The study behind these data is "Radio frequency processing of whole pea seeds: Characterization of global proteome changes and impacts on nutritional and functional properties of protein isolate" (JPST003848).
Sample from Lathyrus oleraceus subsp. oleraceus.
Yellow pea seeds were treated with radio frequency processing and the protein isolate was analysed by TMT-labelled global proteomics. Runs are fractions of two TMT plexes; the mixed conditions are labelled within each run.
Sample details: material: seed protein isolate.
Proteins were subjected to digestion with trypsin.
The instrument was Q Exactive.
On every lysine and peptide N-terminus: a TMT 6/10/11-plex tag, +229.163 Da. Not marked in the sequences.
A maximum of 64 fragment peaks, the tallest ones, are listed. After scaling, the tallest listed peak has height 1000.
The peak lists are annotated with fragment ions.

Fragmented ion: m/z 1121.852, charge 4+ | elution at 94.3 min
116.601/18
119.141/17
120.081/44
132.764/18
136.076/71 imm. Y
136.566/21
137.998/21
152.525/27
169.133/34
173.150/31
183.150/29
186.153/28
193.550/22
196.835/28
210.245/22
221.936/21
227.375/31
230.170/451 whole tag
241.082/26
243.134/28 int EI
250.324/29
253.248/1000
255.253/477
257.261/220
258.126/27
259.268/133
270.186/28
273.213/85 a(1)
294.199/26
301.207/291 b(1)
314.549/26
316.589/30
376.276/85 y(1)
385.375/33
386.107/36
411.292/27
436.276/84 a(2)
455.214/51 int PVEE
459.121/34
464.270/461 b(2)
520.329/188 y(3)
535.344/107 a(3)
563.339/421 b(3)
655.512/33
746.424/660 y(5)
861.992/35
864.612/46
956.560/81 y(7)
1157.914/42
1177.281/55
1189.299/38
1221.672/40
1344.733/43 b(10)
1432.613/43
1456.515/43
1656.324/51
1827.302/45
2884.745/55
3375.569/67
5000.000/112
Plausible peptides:
* AYVPVEEVLDGEEIDRWVEILDEEKNPIPEGSK - 90%
Modified residues: only the fixed ones
Calculated monoisotopic mass: 4483.3619 Da
Share of listed intensity explained: 49%
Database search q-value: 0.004
Protein's organism: Pisum sativum
Measured neutral mass: 4483.379 Da
Residues the ladder does not order: P4-D10, G11-N26, P27-I28, P29-E30, G31-S32